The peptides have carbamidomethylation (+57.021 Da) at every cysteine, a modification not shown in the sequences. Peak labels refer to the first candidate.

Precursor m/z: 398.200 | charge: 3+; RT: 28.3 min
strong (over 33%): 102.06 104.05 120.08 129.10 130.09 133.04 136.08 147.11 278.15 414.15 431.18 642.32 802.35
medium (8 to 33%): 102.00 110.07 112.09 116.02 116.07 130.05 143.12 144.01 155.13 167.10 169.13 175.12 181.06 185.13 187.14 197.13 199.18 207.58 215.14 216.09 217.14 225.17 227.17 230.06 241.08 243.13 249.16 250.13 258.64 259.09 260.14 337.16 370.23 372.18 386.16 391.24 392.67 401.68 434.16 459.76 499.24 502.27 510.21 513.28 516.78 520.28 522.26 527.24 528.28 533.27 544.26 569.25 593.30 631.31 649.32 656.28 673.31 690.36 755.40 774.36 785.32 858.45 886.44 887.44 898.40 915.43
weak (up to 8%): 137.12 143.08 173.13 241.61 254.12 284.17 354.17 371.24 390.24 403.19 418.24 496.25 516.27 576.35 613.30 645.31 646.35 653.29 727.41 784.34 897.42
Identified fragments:
imm. E: 102.06
imm. M: 104.05
imm. R-NH3: 112.09
y1-H2O: 129.10
y1-NH3: 130.09
a1: 133.04
y1: 147.11
b3-NH3²⁺: 207.58
int. LE-CO: 215.14
b3²⁺: 216.09
int. EE-H2O: 241.08
int. LE: 243.13
int. EE: 259.09
y2-H2O: 260.14
y2: 278.15
b5²⁺: 337.16
int. LEE-H2O: 354.17
int. LEE: 372.18
y3: 391.24
b6-H2O²⁺: 392.67
b6²⁺: 401.68
a3: 403.19
b3-NH3: 414.15
b3: 431.18
y7²⁺: 459.76
y4-H2O: 502.27
int. NRLE: 513.28
a4: 516.27
y8²⁺: 516.78
y4: 520.28
b4-NH3: 527.24
int. RLEE: 528.28
b4: 544.26
y5-H2O: 631.31
a5: 645.31
y5: 649.32
b5-NH3: 656.28
b5: 673.31
a6: 774.36
b6-H2O: 784.34
b6-NH3: 785.32
b6: 802.35
a7: 887.44
b7-H2O: 897.42
b7-NH3: 898.40
b7: 915.43
Top hit: CNRLEELMK [0.90]
Share of listed intensity explained: 63%
Backbone bonds with an ion: 8 of 8
Species: Homo sapiens
Order not fixed by the main ion series: none

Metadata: The biological material was derived from Homo sapiens. Recorded for this sample: strain: HEK293; material: cells; extract: total proteome; method: SILAC labelling; fraction: 01. Peptides were produced with trypsin as the protease. Precursor fragmentation: HCD.